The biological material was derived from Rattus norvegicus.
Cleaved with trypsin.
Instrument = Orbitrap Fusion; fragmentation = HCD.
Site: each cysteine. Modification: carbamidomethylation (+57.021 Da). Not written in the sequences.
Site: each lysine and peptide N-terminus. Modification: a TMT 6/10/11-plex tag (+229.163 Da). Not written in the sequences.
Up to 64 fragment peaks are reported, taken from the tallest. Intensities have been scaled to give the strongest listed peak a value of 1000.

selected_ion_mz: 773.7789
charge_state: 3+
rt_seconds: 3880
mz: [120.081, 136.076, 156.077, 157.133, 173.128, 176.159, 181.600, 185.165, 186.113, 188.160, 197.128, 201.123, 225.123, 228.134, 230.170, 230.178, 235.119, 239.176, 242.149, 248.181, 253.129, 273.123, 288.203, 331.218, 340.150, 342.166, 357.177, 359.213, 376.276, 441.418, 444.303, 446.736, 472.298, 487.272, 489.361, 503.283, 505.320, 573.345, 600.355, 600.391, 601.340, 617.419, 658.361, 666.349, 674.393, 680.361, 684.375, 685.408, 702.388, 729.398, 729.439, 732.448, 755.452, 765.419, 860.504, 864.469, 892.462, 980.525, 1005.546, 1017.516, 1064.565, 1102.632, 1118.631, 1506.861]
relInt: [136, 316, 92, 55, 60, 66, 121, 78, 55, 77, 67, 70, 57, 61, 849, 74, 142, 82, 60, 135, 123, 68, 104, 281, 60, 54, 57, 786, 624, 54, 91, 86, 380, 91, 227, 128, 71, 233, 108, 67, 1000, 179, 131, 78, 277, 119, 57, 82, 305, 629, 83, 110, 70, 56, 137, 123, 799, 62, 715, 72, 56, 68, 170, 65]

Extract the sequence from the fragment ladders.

Precursor m/z 773.7789 at 3+ works out to 2318.315 Da neutral mass.

From a start of water plus a proton (19.018), the y ions read from the C-terminal end:
y1 376.276: +357.258 = K(+229.16)
y2 489.361: +113.085 = L/I
y3 617.419: +128.058 = Q
y4 732.448: +115.029 = D
y5 860.504: +128.056 = Q
y7 1102.632: +242.128 = a gap, perhaps E + L/I
Going from the last y ion to the whole peptide (MH+): 1216.69 = a stretch that the mass alone does not identify

The b ladder begins at 1.007 (a proton) and is read from the N-terminus:
b1 359.213: +358.206 = E with the terminal +229.16
b2 487.272: +128.059 = Q
b3 600.355: +113.083 = L/I
b4 729.398: +129.043 = E
b5 892.462: +163.064 = Y
b6 1005.546: +113.084 = L/I
b7 1118.631: +113.085 = L/I

Joining the ladders at b 1118.631 and y 1102.632: 99.07 = V

Combined: EQLEYLLV[gap 242.128]QDQLK. These steps give only the mass of each gap. L is written for L/I.

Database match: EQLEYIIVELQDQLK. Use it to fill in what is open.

- EL: calculated 242.127, observed 242.128
The peptide's calculated mass is 2318.314 Da.

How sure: 99%
Explained peaks: 230.170 [tag ion]; 892.462 [b5]; 359.213 [b1]; 1005.546 [b6]; 729.398 [b4]; 376.276 [y1]; 136.076 [imm(Y)]; 331.218 [a1]; 489.361 [y2]; 617.419 [y3]; 1118.631 [b7]; 860.504 [y5]; 864.469 [a5]; 732.448 [y4]; 600.355 [b3]; 487.272 [b2]; 1102.632 [y7]; 600.391 [y3-NH3]; 242.149 [internal QL]; 357.177 [internal LQD]